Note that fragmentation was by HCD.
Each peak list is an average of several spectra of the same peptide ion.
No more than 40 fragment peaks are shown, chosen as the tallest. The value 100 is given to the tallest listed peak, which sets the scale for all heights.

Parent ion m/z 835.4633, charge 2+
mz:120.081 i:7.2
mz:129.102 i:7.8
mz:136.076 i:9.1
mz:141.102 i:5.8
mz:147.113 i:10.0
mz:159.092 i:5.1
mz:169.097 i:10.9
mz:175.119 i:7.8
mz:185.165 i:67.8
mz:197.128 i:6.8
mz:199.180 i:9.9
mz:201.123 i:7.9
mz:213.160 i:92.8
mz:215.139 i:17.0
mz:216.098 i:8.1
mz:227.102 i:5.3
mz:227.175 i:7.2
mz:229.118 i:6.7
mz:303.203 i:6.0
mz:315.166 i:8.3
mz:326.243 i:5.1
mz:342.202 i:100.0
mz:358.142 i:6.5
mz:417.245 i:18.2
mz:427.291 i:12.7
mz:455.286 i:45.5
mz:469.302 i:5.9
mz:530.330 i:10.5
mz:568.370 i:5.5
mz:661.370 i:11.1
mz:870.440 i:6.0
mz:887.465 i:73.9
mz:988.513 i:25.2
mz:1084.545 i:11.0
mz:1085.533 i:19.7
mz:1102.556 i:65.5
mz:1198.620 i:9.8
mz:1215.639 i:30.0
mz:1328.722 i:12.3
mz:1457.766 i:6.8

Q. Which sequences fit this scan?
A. VLELINTPEMLNGVK [near certain]

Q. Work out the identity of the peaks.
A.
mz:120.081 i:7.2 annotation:n/a
mz:129.102 i:7.8 annotation:y1-H2O
mz:136.076 i:9.1 annotation:n/a
mz:141.102 i:5.8 annotation:n/a
mz:147.113 i:10.0 annotation:y1
mz:159.092 i:5.1 annotation:n/a
mz:169.097 i:10.9 annotation:n/a
mz:175.119 i:7.8 annotation:n/a
mz:185.165 i:67.8 annotation:a2
mz:197.128 i:6.8 annotation:n/a
mz:199.180 i:9.9 annotation:LI-CO internal
mz:201.123 i:7.9 annotation:n/a
mz:213.160 i:92.8 annotation:b2
mz:215.139 i:17.0 annotation:n/a
mz:216.098 i:8.1 annotation:NT internal
mz:227.102 i:5.3 annotation:PE internal
mz:227.175 i:7.2 annotation:LI internal
mz:229.118 i:6.7 annotation:n/a
mz:303.203 i:6.0 annotation:y3
mz:315.166 i:8.3 annotation:n/a
mz:326.243 i:5.1 annotation:n/a
mz:342.202 i:100.0 annotation:b3
mz:358.142 i:6.5 annotation:PEM internal
mz:417.245 i:18.2 annotation:y4
mz:427.291 i:12.7 annotation:a4
mz:455.286 i:45.5 annotation:b4
mz:469.302 i:5.9 annotation:LELI internal
mz:530.330 i:10.5 annotation:y5
mz:568.370 i:5.5 annotation:b5
mz:661.370 i:11.1 annotation:y6
mz:870.440 i:6.0 annotation:y8-NH3
mz:887.465 i:73.9 annotation:y8
mz:988.513 i:25.2 annotation:y9
mz:1084.545 i:11.0 annotation:y10-H2O
mz:1085.533 i:19.7 annotation:y10-NH3
mz:1102.556 i:65.5 annotation:y10
mz:1198.620 i:9.8 annotation:y11-NH3
mz:1215.639 i:30.0 annotation:y11
mz:1328.722 i:12.3 annotation:y12
mz:1457.766 i:6.8 annotation:y13

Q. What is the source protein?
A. Succinylornithine transaminase (astC, P77581), residues 295 to 309.

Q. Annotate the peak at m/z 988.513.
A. m/z 988.513: y9, the last 9 residues (TPEMLNGVK), charge 1+.

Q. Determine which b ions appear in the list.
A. b2, b3, b4 and b5.

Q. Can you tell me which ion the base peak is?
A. The identity of the m/z 342.202 peak is b3: the first 3 residues (VLE), charge 1+.